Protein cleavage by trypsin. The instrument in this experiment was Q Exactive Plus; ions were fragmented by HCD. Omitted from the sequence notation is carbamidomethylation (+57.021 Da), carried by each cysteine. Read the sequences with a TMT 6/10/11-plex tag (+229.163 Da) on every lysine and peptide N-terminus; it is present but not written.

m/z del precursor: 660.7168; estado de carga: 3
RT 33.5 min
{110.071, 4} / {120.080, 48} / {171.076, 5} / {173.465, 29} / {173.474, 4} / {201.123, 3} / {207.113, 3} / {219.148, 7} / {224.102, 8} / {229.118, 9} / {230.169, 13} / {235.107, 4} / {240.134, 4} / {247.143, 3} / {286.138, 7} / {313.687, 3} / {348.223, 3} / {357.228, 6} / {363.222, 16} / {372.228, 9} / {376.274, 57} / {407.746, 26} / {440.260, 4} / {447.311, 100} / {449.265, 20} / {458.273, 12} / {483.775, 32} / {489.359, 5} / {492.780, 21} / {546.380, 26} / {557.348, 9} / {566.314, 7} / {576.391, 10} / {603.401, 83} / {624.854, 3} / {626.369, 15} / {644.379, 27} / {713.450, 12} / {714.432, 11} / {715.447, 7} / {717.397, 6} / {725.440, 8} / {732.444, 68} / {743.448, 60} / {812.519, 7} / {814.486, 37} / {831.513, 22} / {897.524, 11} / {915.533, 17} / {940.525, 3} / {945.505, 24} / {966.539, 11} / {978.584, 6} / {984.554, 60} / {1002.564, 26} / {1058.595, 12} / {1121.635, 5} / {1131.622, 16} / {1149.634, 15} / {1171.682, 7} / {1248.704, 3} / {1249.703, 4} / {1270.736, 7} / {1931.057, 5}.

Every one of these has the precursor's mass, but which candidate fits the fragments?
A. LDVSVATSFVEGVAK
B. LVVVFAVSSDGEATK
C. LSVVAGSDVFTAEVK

The answer is A, LDVSVATSFVEGVAK. The b and y ion matches total 15 for A, 1 for B and 1 for C.

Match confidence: 99%
Fragment annotation:
- 120.08: imm(F)
- 201.12: internal VE-CO
- 207.11: internal SF-CO
- 219.15: internal FV-CO
- 229.12: internal VE
- 230.17: intact tag
- 235.11: internal SF
- 247.14: internal FV
- 286.14: internal VEG
- 376.27: y1
- 407.75: y6-NH3++
- 447.31: y2
- 546.38: y3
- 557.35: b3
- 603.40: y4
- 626.37: b4-H2O
- 644.38: b4
- 714.43: y5-H2O
- 725.44: b5-H2O
- 732.44: y5
- 743.45: b5
- 814.49: b6
- 831.51: y6
- 897.52: b7-H2O
- 915.53: b7
- 978.58: y7
- 984.55: b8-H2O
- 1002.56: b8
- 1121.64: a9
- 1131.62: b9-H2O
- 1149.63: b9
- 1248.70: b10
- 1249.70: b10 M+1